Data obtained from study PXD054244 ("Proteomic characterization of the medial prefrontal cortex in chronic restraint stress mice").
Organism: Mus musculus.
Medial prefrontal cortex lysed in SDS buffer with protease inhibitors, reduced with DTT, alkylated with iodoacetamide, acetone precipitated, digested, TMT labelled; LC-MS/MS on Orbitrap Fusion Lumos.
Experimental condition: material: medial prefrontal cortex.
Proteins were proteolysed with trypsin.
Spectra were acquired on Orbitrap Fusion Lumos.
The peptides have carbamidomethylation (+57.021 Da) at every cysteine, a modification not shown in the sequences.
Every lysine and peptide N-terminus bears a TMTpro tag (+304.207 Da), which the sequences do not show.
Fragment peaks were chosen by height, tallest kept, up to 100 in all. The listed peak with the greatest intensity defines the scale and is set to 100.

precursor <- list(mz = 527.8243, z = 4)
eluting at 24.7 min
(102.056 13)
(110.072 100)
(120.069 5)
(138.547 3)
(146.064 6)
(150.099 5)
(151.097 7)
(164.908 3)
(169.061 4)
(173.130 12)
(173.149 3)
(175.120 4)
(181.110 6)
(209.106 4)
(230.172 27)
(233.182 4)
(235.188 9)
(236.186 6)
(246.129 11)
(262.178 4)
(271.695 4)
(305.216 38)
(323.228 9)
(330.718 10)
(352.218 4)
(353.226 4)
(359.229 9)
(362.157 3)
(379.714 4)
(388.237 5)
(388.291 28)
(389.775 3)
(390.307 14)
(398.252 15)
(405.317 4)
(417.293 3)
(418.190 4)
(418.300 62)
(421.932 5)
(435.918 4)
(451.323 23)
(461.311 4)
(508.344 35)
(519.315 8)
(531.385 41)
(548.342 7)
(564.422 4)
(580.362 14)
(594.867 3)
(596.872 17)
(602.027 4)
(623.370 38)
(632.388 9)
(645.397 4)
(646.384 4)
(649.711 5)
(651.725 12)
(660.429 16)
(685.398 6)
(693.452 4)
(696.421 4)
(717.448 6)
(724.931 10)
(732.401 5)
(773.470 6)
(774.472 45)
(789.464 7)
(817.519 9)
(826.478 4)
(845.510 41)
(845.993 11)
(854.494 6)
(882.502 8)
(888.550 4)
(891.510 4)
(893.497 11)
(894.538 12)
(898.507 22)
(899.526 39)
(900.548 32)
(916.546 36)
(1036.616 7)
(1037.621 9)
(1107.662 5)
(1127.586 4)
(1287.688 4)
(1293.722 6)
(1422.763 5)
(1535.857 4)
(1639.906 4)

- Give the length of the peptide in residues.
  Residues: 12.

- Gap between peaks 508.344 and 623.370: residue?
  Measured gap 115.026 versus residue mass 115.027: a match to aspartate (D).

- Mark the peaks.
  451.323 y1 +K | 508.344 y2 +G | 623.370 y3 +D | 596.872 y5++ +HK | 398.252 y5+++ | 632.388 y6++ +A | 421.932 y6+++ | 696.421 y8++ +GA | 724.931 y9++ +G | 845.993 y11++ +IE | 418.300 b1 +I | 531.385 b2 +I | 660.429 b3 +E | 717.448 b4 +G | 774.472 b5 +G | 845.510 b6 +A | 916.546 b7 +A | 390.307 a1 | 817.519 a6 | 888.550 a7 | 181.110 int AH-CO | 209.106 int AH | 548.342 int KD | 685.398 int HKD | 102.056 imm(E) | 110.072 imm(H) | 305.216 tag ion

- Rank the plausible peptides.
  - IIEGGAAHKDGK	99%

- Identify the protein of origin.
  Disks large homolog 1 (Dlg1, Q811D0), residues 353 to 364.

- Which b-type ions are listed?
  b1, b2, b3, b4, b5, b6 and b7.